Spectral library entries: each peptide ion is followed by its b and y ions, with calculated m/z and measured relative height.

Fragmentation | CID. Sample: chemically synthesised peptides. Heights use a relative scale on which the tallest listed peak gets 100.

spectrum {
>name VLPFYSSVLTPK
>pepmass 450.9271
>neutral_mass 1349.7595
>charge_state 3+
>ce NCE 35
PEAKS
147.113 ... 1 <y1>
173.110 ... 1 <y3²⁺>
213.160 ... 100 <b2>
229.652 ... 1 <y4²⁺>
244.166 ... 2 <y2>
322.703 ... 1 <y6²⁺>
345.213 ... 1 <y3>
366.219 ... 1 <y7²⁺>
457.281 ... 2 <b4>
458.297 ... 5 <y4>
521.284 ... 1 <y9²⁺>
557.366 ... 1 <y5>
569.811 ... 12 <y10²⁺>
620.344 ... 3 <b5>
626.353 ... 4 <y11²⁺>
644.398 ... 1 <y6>
707.376 ... 2 <b6>
731.430 ... 1 <y7>
794.408 ... 2 <b7>
893.477 ... 1 <b8>
}

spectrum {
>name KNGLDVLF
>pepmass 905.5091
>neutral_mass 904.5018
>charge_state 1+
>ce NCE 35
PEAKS
279.170 ... 1 <y2>
300.167 ... 1 <b3>
378.239 ... 1 <y3>
413.251 ... 3 <b4>
493.266 ... 6 <y4>
528.278 ... 23 <b5>
606.350 ... 3 <y5>
627.346 ... 45 <b6>
663.371 ... 1 <y6>
740.430 ... 100 <b7>
777.414 ... 8 <y7>
}

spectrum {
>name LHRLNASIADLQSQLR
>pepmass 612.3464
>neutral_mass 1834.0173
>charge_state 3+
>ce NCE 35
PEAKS
175.119 ... 2 <y1>
204.129 ... 1 <b3²⁺>
251.150 ... 3 <b2>
252.150 ... 1 <y4²⁺>
260.671 ... 1 <b4²⁺>
288.203 ... 12 <y2>
316.180 ... 3 <y5²⁺>
317.693 ... 1 <b5²⁺>
353.211 ... 4 <b6²⁺>
372.722 ... 7 <y6²⁺>
396.727 ... 15 <b7²⁺>
407.251 ... 2 <b3>
416.262 ... 14 <y3>
430.235 ... 7 <y7²⁺>
453.269 ... 65 <b8²⁺>
465.754 ... 9 <y8²⁺>
488.788 ... 65 <b9²⁺>
503.294 ... 58 <y4>
520.335 ... 4 <b4>
522.296 ... 8 <y9²⁺>
546.301 ... 100 <b10²⁺>
601.330 ... 6 <y11²⁺>
602.844 ... 60 <b11²⁺>
631.352 ... 58 <y5>
634.378 ... 2 <b5>
658.352 ... 5 <y12²⁺>
666.873 ... 94 <b12²⁺>
705.415 ... 5 <b6>
710.389 ... 25 <b13²⁺>
744.436 ... 21 <y6>
774.418 ... 37 <b14²⁺>
792.448 ... 9 <b7>
830.960 ... 41 <b15²⁺>
859.463 ... 44 <y7>
861.474 ... 4 <y15²⁺>
905.532 ... 14 <b8>
930.500 ... 36 <y8>
976.569 ... 5 <b9>
1043.584 ... 3 <y9>
1091.596 ... 6 <b10>
1130.616 ... 1 <y10>
1201.654 ... 1 <y11>
1204.680 ... 3 <b11>
}

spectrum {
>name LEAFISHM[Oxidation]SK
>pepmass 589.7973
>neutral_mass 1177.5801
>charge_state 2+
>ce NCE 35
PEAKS
234.145 ... 3 <y2>
243.134 ... 26 <b2>
303.139 ... 1 <y5²⁺>
314.171 ... 23 <b3>
359.681 ... 5 <y6²⁺>
381.180 ... 11 <y3>
399.711 ... 1 <b7²⁺>
433.215 ... 24 <y7²⁺>
461.239 ... 18 <b4>
468.734 ... 100 <y8²⁺>
473.229 ... 1 <b8²⁺>
518.239 ... 17 <y4>
533.255 ... 18 <y9²⁺>
574.324 ... 8 <b5>
605.271 ... 64 <y5>
661.356 ... 2 <b6>
718.355 ... 51 <y6>
798.414 ... 5 <b7>
865.424 ... 33 <y7>
936.461 ... 42 <y8>
945.450 ... 4 <b8>
1032.482 ... 6 <b9>
1065.503 ... 2 <y9>
}

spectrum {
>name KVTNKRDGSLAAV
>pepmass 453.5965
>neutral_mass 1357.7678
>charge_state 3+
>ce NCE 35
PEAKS
165.113 ... 1 <b3²⁺>
189.123 ... 4 <y2>
222.134 ... 1 <b4²⁺>
228.171 ... 1 <b2>
260.160 ... 1 <y3>
286.182 ... 1 <b5²⁺>
329.218 ... 1 <b3>
364.232 ... 1 <b6²⁺>
373.245 ... 1 <y4>
394.717 ... 1 <y8²⁺>
421.746 ... 3 <b7²⁺>
443.261 ... 1 <b4>
450.257 ... 1 <b8²⁺>
493.773 ... 1 <b9²⁺>
517.298 ... 1 <y6>
550.315 ... 3 <b10²⁺>
566.309 ... 2 <y11²⁺>
571.356 ... 1 <b5>
585.833 ... 40 <b11²⁺>
615.844 ... 5 <y12²⁺>
621.352 ... 100 <b12²⁺>
632.325 ... 1 <y7>
727.457 ... 1 <b6>
788.426 ... 1 <y8>
842.484 ... 1 <b7>
899.506 ... 1 <b8>
1099.622 ... 1 <b10>
}

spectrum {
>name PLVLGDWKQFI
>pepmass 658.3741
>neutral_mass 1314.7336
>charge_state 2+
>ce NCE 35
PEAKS
211.144 ... 12 <b2>
279.170 ... 6 <y2>
310.213 ... 16 <b3>
407.229 ... 3 <y3>
423.297 ... 9 <b4>
447.229 ... 1 <y7²⁺>
455.263 ... 1 <b8²⁺>
480.318 ... 4 <b5>
519.293 ... 3 <b9²⁺>
553.306 ... 2 <y9²⁺>
592.827 ... 100 <b10²⁺>
595.345 ... 17 <b6>
609.848 ... 4 <y10²⁺>
721.403 ... 13 <y5>
781.424 ... 8 <b7>
836.430 ... 4 <y6>
893.452 ... 22 <y7>
909.519 ... 11 <b8>
1006.536 ... 18 <y8>
1037.578 ... 8 <b9>
1105.604 ... 12 <y9>
1184.646 ... 9 <b10>
1218.688 ... 1 <y10>
}

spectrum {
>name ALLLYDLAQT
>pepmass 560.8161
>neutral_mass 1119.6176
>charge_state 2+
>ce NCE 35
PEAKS
185.128 ... 7 <b2>
248.124 ... 9 <y2>
298.213 ... 25 <b3>
319.161 ... 12 <y3>
411.297 ... 40 <b4>
432.245 ... 20 <y4>
547.272 ... 100 <y5>
574.360 ... 79 <b5>
689.387 ... 29 <b6>
710.336 ... 33 <y6>
802.471 ... 29 <b7>
823.420 ... 13 <y7>
873.508 ... 20 <b8>
936.504 ... 7 <y8>
1001.567 ... 34 <b9>
}

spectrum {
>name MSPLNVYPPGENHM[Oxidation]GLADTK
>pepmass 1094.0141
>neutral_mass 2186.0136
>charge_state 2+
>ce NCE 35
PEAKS
316.133 ... 1 <b3>
363.187 ... 1 <y3>
429.217 ... 1 <b4>
434.225 ... 1 <y4>
543.260 ... 3 <b5>
547.309 ... 1 <y5>
566.259 ... 1 <y10²⁺>
604.330 ... 3 <y6>
642.328 ... 10 <b6>
643.296 ... 4 <y12²⁺>
691.822 ... 3 <y13²⁺>
751.365 ... 3 <y7>
773.354 ... 2 <y14²⁺>
792.353 ... 1 <b14²⁺>
805.391 ... 26 <b7>
879.909 ... 2 <y16²⁺>
888.424 ... 2 <y8>
902.444 ... 2 <b8>
912.924 ... 1 <b17²⁺>
936.451 ... 1 <y17²⁺>
984.978 ... 30 <y18²⁺>
999.497 ... 1 <b9>
1002.467 ... 4 <y9>
1020.961 ... 1 <b19²⁺>
1056.518 ... 1 <b10>
1131.510 ... 1 <y10>
1185.561 ... 3 <b11>
1188.531 ... 4 <y11>
1285.584 ... 7 <y12>
1299.604 ... 4 <b12>
1382.637 ... 100 <y13>
1436.663 ... 2 <b13>
1545.700 ... 16 <y14>
1583.698 ... 1 <b14>
1640.720 ... 1 <b15>
1644.769 ... 2 <y15>
1753.804 ... 1 <b16>
1758.812 ... 2 <y16>
1824.841 ... 1 <b17>
1939.868 ... 5 <b18>
}

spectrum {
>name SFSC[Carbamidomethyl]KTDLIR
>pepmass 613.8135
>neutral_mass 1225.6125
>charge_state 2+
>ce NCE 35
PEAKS
175.119 ... 5 <y1>
235.108 ... 9 <b2>
288.203 ... 7 <y2>
305.636 ... 1 <b5²⁺>
309.184 ... 1 <y5²⁺>
322.140 ... 5 <b3>
356.160 ... 1 <b6²⁺>
373.232 ... 5 <y6²⁺>
401.287 ... 53 <y3>
413.674 ... 1 <b7²⁺>
453.247 ... 21 <y7²⁺>
470.216 ... 3 <b8²⁺>
482.170 ... 3 <b4>
496.763 ... 100 <y8²⁺>
516.314 ... 29 <y4>
526.758 ... 1 <b9²⁺>
570.298 ... 10 <y9²⁺>
617.362 ... 34 <y5>
711.313 ... 5 <b6>
745.457 ... 37 <y6>
826.340 ... 29 <b7>
905.487 ... 24 <y7>
939.424 ... 6 <b8>
992.519 ... 37 <y8>
1052.508 ... 12 <b9>
1139.588 ... 1 <y9>
}

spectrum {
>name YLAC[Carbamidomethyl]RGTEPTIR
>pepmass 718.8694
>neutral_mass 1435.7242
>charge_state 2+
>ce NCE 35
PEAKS
277.155 ... 4 <b2>
288.203 ... 2 <y2>
348.192 ... 3 <b3>
361.176 ... 1 <b6²⁺>
387.211 ... 1 <y7²⁺>
389.251 ... 2 <y3>
465.262 ... 3 <y8²⁺>
476.221 ... 2 <b8²⁺>
486.303 ... 82 <y4>
508.222 ... 4 <b4>
545.277 ... 3 <y9²⁺>
580.796 ... 3 <y10²⁺>
615.346 ... 5 <y5>
637.338 ... 5 <y11²⁺>
664.324 ... 25 <b5>
721.345 ... 1 <b6>
773.415 ... 25 <y7>
822.393 ... 7 <b7>
951.435 ... 100 <b8>
1048.488 ... 1 <b9>
1089.547 ... 1 <y9>
1149.536 ... 6 <b10>
1160.584 ... 3 <y10>
1262.620 ... 20 <b11>
1273.668 ... 1 <y11>
}

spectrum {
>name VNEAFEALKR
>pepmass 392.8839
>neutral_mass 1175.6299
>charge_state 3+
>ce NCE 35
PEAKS
152.111 ... 1 <y2²⁺>
175.119 ... 1 <y1>
214.119 ... 26 <b2>
244.171 ... 6 <y4²⁺>
303.214 ... 1 <y2>
308.692 ... 5 <y5²⁺>
343.161 ... 8 <b3>
382.227 ... 51 <y6²⁺>
414.198 ... 1 <b4>
416.298 ... 1 <y3>
417.745 ... 31 <y7²⁺>
482.267 ... 100 <y8²⁺>
487.335 ... 1 <y4>
501.766 ... 1 <b9²⁺>
539.288 ... 70 <y9²⁺>
561.267 ... 1 <b5>
616.378 ... 1 <y5>
690.309 ... 1 <b6>
761.346 ... 1 <b7>
763.446 ... 1 <y6>
834.483 ... 1 <y7>
874.430 ... 1 <b8>
}

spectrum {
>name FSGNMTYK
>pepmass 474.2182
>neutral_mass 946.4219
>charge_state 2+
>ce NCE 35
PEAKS
147.113 ... 41 <y1>
235.108 ... 100 <b2>
292.129 ... 6 <b3>
310.176 ... 17 <y2>
357.168 ... 13 <y6²⁺>
400.684 ... 23 <y7²⁺>
406.172 ... 22 <b4>
411.224 ... 28 <y3>
537.213 ... 8 <b5>
542.264 ... 17 <y4>
638.260 ... 23 <b6>
656.307 ... 16 <y5>
713.329 ... 99 <y6>
800.361 ... 63 <y7>
801.324 ... 63 <b7>
}

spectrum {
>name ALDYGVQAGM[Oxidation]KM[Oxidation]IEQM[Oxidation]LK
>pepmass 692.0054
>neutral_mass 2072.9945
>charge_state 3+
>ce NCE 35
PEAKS
204.120 ... 1 <y3²⁺>
260.197 ... 1 <y2>
268.149 ... 1 <y4²⁺>
300.155 ... 5 <b3>
389.212 ... 1 <y6²⁺>
407.232 ... 3 <y3>
463.219 ... 2 <b4>
520.240 ... 3 <b5>
526.778 ... 4 <y8²⁺>
535.291 ... 6 <y4>
575.782 ... 8 <b11²⁺>
600.295 ... 4 <y9²⁺>
619.309 ... 8 <b6>
628.806 ... 11 <y10²⁺>
649.299 ... 28 <b12²⁺>
664.325 ... 43 <y11²⁺>
664.333 ... 43 <y5>
705.841 ... 12 <b13²⁺>
728.354 ... 13 <y12²⁺>
747.367 ... 3 <b7>
770.363 ... 11 <b14²⁺>
777.417 ... 15 <y6>
777.888 ... 15 <y13²⁺>
806.399 ... 42 <y14²⁺>
818.404 ... 4 <b8>
834.392 ... 12 <b15²⁺>
875.426 ... 2 <b9>
887.930 ... 33 <y15²⁺>
907.910 ... 6 <b16²⁺>
924.453 ... 3 <y7>
945.444 ... 100 <y16²⁺>
964.452 ... 29 <b17²⁺>
1001.986 ... 1 <y17²⁺>
1022.461 ... 2 <b10>
1052.548 ... 1 <y8>
1150.556 ... 3 <b11>
1199.583 ... 1 <y9>
1256.605 ... 1 <y10>
1297.592 ... 1 <b12>
1327.642 ... 1 <y11>
1410.676 ... 1 <b13>
1455.700 ... 1 <y12>
1539.718 ... 1 <b14>
}

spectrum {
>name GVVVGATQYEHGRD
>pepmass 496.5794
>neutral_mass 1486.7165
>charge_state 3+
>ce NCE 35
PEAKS
157.097 ... 4 <b2>
174.087 ... 1 <y3²⁺>
242.617 ... 1 <y4²⁺>
256.166 ... 19 <b3>
290.146 ... 1 <y2>
307.138 ... 1 <y5²⁺>
347.167 ... 1 <y3>
355.234 ... 16 <b4>
388.670 ... 1 <y6²⁺>
412.255 ... 5 <b5>
452.699 ... 4 <y7²⁺>
483.293 ... 3 <b6>
484.226 ... 2 <y4>
503.223 ... 2 <y8²⁺>
538.741 ... 16 <y9²⁺>
567.252 ... 82 <y10²⁺>
571.285 ... 1 <b11²⁺>
584.340 ... 1 <b7>
599.796 ... 1 <b12²⁺>
613.269 ... 1 <y5>
616.786 ... 58 <y11²⁺>
666.321 ... 100 <y12²⁺>
712.399 ... 1 <b8>
776.332 ... 1 <y6>
875.462 ... 1 <b9>
904.391 ... 1 <y7>
1004.505 ... 1 <b10>
1005.438 ... 1 <y8>
}